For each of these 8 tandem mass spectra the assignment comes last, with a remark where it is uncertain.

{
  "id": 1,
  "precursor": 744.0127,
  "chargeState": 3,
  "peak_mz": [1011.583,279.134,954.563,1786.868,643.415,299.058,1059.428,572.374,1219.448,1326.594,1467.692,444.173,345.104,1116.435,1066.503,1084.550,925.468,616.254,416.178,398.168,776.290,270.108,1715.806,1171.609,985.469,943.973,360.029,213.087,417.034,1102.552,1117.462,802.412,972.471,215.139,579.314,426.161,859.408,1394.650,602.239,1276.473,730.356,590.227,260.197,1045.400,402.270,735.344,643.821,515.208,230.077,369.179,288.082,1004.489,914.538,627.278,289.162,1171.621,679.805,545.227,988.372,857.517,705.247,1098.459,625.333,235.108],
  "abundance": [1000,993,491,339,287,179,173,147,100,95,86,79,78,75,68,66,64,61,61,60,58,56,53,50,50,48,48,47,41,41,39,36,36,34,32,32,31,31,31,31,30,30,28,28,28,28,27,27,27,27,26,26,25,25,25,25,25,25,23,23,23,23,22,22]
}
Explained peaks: y10 = 1011.583, y17 = 1786.868, y7 = 643.415, b11 = 1059.428, y6 = 572.374, b12 = 1219.448, b5 = 444.173, b4 = 345.104, a5 = 416.178, internal-PD(cam) = 270.108, y16 = 1715.806, y11 = 1171.609, b5-H2O = 426.161, y2 = 260.197, y4 = 402.270, b6 = 515.208, internal-GDG = 230.077, internal-PD(cam)V = 369.179, b3 = 288.082, y9 = 914.538, b10 = 988.372
Match: DGDGVADKDDAC(cam)PD(cam)VAGLAALK (0.65)

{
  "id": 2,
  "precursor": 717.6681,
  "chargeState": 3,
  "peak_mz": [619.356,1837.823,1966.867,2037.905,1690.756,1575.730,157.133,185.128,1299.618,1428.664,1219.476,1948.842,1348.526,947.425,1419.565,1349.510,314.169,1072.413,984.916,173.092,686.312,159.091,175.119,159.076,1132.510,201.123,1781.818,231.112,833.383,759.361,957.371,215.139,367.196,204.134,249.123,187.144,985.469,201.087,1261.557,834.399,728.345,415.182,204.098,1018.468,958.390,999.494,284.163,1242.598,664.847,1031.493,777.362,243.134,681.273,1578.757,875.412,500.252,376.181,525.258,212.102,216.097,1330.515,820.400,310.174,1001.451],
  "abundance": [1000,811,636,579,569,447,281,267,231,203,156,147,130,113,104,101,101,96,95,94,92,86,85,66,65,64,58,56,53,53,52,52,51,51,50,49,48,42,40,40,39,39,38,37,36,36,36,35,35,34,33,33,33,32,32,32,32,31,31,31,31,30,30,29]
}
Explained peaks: y7 = 947.425, b2 = 173.092, y5 = 686.312, y9 = 1132.510, y6 = 833.383, b8-H2O = 759.361, y3 = 367.196, y2 = 204.134, y4-NH3 2+ = 249.123, y10 = 1261.557, y8 = 1018.468, b8 = 777.362, y8-NH3 = 1001.451
Match: TASTLSTDIENANFD(cam)FYGK (0.40)

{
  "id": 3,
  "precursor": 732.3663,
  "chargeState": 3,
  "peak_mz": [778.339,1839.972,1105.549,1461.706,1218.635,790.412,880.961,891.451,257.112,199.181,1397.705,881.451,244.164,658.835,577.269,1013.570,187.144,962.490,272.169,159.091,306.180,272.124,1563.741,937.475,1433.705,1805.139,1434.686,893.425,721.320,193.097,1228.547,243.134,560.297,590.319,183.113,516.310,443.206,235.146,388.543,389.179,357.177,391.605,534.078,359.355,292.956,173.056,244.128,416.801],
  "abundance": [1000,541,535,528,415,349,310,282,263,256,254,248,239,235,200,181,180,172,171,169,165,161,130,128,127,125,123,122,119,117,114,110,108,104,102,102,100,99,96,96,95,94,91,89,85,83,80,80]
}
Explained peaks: y9 = 1105.549, y10 = 1218.635, y16 2+ = 880.961, y7 = 891.451, y2 = 244.164, y17 2+ = 962.490, b3 = 272.124, b15 = 1563.741, internal-GAID = 357.177, b2 = 173.056, a3 = 244.128
Match: GDVYSGAIDVIDVSD(cam)PYKPK (0.25) / GDVYSGAIDVIDVSDPYK(cam)PK (0.10)
The site of the modification is ambiguous.

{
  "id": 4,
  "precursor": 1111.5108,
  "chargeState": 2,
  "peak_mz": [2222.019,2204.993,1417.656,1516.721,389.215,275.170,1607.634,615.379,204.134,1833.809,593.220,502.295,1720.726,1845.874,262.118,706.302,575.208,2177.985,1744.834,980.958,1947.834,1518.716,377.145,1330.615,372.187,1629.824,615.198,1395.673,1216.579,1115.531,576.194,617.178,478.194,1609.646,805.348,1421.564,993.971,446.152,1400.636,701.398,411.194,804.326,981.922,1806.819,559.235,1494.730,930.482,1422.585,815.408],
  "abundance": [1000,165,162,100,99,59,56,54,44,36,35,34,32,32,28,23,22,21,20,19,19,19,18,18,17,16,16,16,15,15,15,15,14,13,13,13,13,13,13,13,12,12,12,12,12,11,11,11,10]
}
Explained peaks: prec = 2222.019, y13 = 1417.656, y14 = 1516.721, y4 = 389.215, y3 = 275.170, b14 = 1607.634, y6 = 615.379, y2 = 204.134, b16 = 1833.809, b5 = 593.220, y5 = 502.295, b15 = 1720.726, y17 = 1845.874, b2 = 262.118, b6 = 706.302, b5-H2O = 575.208, y16 = 1744.834, y18 2+ = 980.958, b17 = 1947.834, b3 = 377.145, y12 = 1330.615, y4-NH3 = 372.187, y15 = 1629.824, y11 = 1216.579, y10 = 1115.531, b5-NH3 = 576.194, b4 = 478.194, b12 = 1421.564, internal-NDTD = 446.152, y13-NH3 = 1400.636, y15 2+ = 815.408
Match: FNDTDIVSNTYEADLINAGK plus a sodium ion in place of a proton (+21.982 Da), site not determined (0.90)

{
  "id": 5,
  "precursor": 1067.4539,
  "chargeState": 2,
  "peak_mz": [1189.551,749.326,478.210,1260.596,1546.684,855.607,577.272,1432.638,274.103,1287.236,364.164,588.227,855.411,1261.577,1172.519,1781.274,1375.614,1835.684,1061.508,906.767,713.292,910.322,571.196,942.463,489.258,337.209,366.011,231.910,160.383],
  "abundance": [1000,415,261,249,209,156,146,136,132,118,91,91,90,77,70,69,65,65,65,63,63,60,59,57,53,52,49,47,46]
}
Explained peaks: y10 = 1189.551, y6 = 749.326, y4 = 478.210, y11 = 1260.596, y14 = 1546.684, y5 = 577.272, y13 = 1432.638, b3 = 274.103, y3 = 364.164, b6 = 588.227, y10-NH3 = 1172.519, y12 = 1375.614, b6-NH3 = 571.196
Match: SDAANENGDAPTEID(cam)VNGC(cam)K (0.70)

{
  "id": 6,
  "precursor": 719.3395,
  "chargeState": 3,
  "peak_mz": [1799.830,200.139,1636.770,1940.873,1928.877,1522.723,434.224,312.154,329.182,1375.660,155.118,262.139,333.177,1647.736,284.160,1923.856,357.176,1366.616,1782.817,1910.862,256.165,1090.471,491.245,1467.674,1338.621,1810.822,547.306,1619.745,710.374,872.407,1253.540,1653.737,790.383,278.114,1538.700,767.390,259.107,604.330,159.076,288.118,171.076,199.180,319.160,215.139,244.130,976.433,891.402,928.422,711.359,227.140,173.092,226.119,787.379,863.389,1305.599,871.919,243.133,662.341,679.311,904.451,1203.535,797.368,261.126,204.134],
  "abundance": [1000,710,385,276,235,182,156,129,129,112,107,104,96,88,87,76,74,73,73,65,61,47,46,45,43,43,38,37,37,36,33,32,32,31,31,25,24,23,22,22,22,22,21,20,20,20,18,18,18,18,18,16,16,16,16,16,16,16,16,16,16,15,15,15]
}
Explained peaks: -
Match: no confident match

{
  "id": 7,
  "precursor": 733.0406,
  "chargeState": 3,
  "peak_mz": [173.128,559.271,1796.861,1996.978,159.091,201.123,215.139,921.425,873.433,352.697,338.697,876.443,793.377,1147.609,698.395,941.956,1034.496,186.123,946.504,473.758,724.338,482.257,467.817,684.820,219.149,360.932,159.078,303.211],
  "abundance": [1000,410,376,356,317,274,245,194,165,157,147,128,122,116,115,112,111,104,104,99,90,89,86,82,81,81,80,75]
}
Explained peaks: a2 = 173.128, y4 = 559.271, y14 = 1796.861, y16 = 1996.978, b2 = 201.123, y7 = 921.425, y6 = 793.377, y9 = 1147.609, y8 = 1034.496
Match: TVSLYENDKLIQSFPEE(cam)K (0.20) / TVSLYENDKLIQSFPE(cam)EK (0.20)
The site of the modification is ambiguous.

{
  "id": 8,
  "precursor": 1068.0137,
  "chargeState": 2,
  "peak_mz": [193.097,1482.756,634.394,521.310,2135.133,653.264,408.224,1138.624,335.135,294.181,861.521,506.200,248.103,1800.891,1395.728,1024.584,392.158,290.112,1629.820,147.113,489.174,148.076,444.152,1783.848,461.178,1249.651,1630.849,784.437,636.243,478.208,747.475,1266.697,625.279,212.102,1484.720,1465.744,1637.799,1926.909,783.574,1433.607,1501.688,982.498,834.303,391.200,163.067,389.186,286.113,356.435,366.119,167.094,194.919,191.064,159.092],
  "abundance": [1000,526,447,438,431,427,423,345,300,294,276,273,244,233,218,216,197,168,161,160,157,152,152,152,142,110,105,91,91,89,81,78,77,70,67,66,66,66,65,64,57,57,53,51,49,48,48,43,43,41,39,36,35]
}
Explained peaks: a1 = 193.097, y12 = 1482.756, y5 = 634.394, y4 = 521.310, b5 = 653.264, y3 = 408.224, y9 = 1138.624, b2 = 335.135, y2 = 294.181, y7 = 861.521, b4 = 506.200, y15 = 1800.891, y11 = 1395.728, y8 = 1024.584, b3 = 392.158, y13 = 1629.820, y1 = 147.113, b4-NH3 = 489.174, y15-NH3 = 1783.848, y10-NH3 = 1249.651, b5-NH3 = 636.243, a4 = 478.208, y6 = 747.475, y10 = 1266.697, y12-NH3 = 1465.744, y3-NH3 = 391.200, internal-NGN = 286.113
Match: (cam)-YNGNFSEQNYNLLLNFK (0.55)

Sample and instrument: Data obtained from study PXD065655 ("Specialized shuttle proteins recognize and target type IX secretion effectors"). Source organism: Flavobacterium johnsoniae. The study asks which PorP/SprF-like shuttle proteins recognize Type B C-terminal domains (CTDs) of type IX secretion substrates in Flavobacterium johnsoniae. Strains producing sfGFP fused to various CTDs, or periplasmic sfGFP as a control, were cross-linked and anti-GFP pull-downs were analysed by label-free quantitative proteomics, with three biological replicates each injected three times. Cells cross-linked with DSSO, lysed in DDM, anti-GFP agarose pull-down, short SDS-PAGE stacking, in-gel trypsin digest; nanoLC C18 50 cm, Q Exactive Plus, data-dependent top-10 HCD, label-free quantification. The peptides come from proteins digested with trypsin. Spectra were acquired on Q Exactive Plus. Charge deconvolution was applied to those fragments whose charge was readable.